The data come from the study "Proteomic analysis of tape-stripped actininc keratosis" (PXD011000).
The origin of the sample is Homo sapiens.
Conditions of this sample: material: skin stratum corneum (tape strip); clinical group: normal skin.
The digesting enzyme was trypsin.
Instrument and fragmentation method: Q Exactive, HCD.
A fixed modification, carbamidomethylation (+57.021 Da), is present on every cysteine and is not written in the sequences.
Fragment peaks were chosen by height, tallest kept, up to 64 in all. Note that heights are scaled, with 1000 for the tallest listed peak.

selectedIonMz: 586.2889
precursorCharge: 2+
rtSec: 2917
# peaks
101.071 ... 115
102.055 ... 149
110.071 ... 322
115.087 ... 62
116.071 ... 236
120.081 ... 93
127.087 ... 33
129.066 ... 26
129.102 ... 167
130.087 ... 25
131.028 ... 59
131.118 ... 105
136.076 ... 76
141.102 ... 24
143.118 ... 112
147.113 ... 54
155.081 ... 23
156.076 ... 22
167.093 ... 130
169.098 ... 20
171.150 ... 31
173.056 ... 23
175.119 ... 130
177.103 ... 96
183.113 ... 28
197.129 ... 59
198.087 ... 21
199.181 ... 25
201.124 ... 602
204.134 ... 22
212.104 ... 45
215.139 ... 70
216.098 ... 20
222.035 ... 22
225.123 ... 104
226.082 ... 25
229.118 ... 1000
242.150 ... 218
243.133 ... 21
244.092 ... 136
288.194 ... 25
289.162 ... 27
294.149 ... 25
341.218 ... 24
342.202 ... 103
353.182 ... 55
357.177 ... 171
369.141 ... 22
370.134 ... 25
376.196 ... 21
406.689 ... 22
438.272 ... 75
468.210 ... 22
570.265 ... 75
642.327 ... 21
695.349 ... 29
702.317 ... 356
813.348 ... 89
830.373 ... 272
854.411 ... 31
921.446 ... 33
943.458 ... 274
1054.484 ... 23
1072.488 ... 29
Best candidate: VELQDPNSNR
Certainty: 99%
Explained intensity: 64%
Bonds covered: 7 of 9
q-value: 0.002
Residues the ladder does not order: V1-E2, P6-N7
Fragment assignments: [(175.119, "y1"), (289.162, "y2"), (376.196, "y3"), (294.149, "y5(2+)"), (702.317, "y6"), (830.373, "y7"), (943.458, "y8"), (229.118, "b2"), (342.202, "b3"), (570.265, "y5-NH3"), (813.348, "y7-NH3"), (406.689, "y7-H2O(2+)"), (1054.484, "y9-H2O"), (201.124, "a2"), (212.104, "PN internal"), (215.139, "EL-CO internal"), (216.098, "QD-CO internal"), (225.123, "EL-H2O internal"), (242.150, "LQ internal"), (243.133, "EL internal"), (244.092, "QD internal"), (357.177, "LQD internal"), (101.071, "imm(Q)"), (102.055, "imm(E)")]